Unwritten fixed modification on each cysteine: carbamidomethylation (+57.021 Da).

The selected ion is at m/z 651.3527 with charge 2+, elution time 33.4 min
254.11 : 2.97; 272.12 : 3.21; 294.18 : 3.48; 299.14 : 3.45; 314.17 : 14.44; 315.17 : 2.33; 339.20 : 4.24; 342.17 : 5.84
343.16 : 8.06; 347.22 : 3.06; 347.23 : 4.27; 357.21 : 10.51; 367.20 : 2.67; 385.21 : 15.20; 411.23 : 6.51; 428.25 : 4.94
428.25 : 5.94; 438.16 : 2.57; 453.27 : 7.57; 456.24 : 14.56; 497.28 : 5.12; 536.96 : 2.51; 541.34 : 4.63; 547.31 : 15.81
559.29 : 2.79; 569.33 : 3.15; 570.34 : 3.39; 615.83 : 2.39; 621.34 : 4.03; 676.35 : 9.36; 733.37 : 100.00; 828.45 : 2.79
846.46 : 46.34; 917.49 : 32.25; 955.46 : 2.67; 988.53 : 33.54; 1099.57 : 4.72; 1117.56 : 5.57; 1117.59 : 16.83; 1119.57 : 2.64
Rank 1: ALEAALGEAESIK
Match confidence: 99%
Modifications: none
Formula: C56H96N14O21
Precursor error: +2.6 ppm
Bonds covered: 9 of 12
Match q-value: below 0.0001
Source protein: Probable transcriptional regulatory protein BruAb1_1702 (BruAb1_1702, Q57BG3)
Organism: Brucella abortus
Order not shown by the fragments: A9-E10, S11-K13
Identified fragments:
733.37: y7
846.46: y8
988.53: y10
917.49: y9
1117.59: y11
547.31: y5
385.21: b4
456.24: b5
314.17: b3
357.21: a4
676.35: y6
428.25: a5
1099.57: y11-H2O
541.34: a6
347.23: y3
272.12: int(EAA)
569.33: b6
254.11: int(EAA-H2O)
559.29: y11^2
828.45: y8-H2O
367.20: b4-H2O
955.46: b10
615.83: y12^2

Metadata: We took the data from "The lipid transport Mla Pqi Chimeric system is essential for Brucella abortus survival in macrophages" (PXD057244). The material is from Brucella abortus. Recorded for this sample: material: cell lysate; extract: Strep-tag affinity pull-down of MpcA (MagStrep XT beads). Protein digestion was performed with trypsin. Acquisition was done on timsTOF Pro.